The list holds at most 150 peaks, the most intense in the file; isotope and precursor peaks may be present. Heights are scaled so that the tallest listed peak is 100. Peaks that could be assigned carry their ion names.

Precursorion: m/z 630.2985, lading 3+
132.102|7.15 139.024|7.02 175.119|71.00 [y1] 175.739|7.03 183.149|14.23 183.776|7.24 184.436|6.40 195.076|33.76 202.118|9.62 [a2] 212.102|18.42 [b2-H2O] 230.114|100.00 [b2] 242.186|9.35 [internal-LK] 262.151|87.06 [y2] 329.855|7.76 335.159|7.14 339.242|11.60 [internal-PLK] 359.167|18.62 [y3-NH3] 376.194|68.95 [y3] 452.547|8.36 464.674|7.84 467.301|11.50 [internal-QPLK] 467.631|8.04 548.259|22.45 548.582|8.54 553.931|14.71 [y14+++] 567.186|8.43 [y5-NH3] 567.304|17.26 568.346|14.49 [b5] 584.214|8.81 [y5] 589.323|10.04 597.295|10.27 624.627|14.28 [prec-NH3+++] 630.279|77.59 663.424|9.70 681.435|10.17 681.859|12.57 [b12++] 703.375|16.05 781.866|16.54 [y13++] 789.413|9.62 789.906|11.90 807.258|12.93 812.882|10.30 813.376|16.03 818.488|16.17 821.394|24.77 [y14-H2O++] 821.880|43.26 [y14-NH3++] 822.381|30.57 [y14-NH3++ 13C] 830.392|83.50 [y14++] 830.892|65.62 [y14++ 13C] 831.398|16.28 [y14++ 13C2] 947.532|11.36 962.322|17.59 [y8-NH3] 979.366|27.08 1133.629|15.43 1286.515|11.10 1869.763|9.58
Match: TQPLKQTIHEEGC[Trioxidation]NSR 90%
PTMs: trioxidation on C13
Formula: C75H125N25O30S
Calculated mass: 1887.8745 Da
Error: -0.4 ppm
Cleavages seen: 8 of 15
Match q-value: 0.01
From protein: Gremlin-1 (Grem1, O70326)
Location: 96-111
Precursor neutral mass: 1887.874 Da
Order not shown by the fragments: T1-Q2, L4-K5, Q6-E11

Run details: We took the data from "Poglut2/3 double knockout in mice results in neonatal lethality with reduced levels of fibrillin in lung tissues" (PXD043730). Sample species: Mus musculus. Proteolysis: trypsin. Recorded with HCD fragmentation (instrument: Q Exactive).